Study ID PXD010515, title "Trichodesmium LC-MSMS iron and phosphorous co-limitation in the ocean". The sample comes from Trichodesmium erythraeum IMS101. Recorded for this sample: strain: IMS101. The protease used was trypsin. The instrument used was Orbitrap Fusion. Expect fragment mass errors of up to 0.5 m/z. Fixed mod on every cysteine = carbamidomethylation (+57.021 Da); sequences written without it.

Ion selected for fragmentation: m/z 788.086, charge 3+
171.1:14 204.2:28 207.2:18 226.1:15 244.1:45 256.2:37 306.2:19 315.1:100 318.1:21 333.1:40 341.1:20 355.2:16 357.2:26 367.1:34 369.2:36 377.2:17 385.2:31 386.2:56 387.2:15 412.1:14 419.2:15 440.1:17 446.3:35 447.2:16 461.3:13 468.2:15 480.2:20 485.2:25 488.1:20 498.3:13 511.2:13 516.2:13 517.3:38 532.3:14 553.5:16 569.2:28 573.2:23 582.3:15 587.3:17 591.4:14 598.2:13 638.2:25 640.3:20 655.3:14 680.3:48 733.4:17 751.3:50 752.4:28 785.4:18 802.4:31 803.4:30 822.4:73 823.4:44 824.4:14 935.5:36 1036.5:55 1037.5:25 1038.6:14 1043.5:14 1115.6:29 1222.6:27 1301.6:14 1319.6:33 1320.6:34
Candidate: NEAAVLGFIGAPWTLAAYAIEGK [99%]
Molecular formula: C111H168N26O31
Bonds covered: 18 of 22
Species: Trichodesmium erythraeum
Interpreted peaks: {"y2": 204.2, "b2-H2O": 226.1, "b2": 244.1, "b3": 315.1, "y3": 333.1, "b4-NH3": 369.2, "b4": 386.2, "b4 M+1": 387.2, "y4": 446.3, "y9^2+ or b5-NH3": 468.2, "b5": 485.2, "y5": 517.3, "b6": 598.2, "b7-NH3": 638.2, "b7": 655.3, "y6": 680.3, "y7-H2O": 733.4, "y7": 751.3, "y7 M+1": 752.4, "b8-NH3": 785.4, "b8": 802.4, "y8": 822.4, "y8 M+1": 823.4, "y9": 935.5, "y10": 1036.5, "y10 M+1": 1037.5, "b11": 1043.5, "y22-H2O^2+": 1115.6, "y11": 1222.6, "y12-H2O": 1301.6, "y12": 1319.6, "y12 M+1": 1320.6}